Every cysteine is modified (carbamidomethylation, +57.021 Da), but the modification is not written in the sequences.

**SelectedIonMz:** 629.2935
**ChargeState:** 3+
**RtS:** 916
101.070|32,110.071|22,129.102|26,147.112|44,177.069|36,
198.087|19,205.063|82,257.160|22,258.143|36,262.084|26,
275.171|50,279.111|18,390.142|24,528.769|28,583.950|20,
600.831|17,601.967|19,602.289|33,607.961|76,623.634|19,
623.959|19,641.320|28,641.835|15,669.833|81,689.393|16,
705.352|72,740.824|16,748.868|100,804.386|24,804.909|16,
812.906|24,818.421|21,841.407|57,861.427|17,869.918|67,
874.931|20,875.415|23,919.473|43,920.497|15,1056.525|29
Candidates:
#1 M[+15.9949]GGQSAGPQHTEAETIQK, probability 99%
Modified residues: oxidation on M1; Theoretical neutral mass: 1884.8636 Da; Mass error: -2.6 ppm; Intensity explained: 79%; Bonds covered: 12 of 17; Protein match: General vesicular transport factor p115 (USO1, O60763); Protein positions: 8-25; Organism: Homo sapiens; Measured neutral mass: 1884.859 Da
Peak identities: y1 (147.11), y2 (275.17), y7 (818.42), y8 (919.47), y9 (1056.53), y9++ (528.77), y11++ (641.32), y12++ (669.83), y13++ (705.35), y14++ (748.87), y15++ (812.91), y16++ (841.41), y17++ (869.92), b2 (205.06), b3 (262.08), b4 (390.14), y1-H2O (129.10), y2-H2O (257.16), y2-NH3 (258.14), y15-NH3++ (804.39), b3-CH4SO (198.09), a2 (177.07), parent-CH4SO+++ (607.96), imm Q (101.07), imm H (110.07)

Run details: Sample from Homo sapiens. Which fragmentation method? HCD.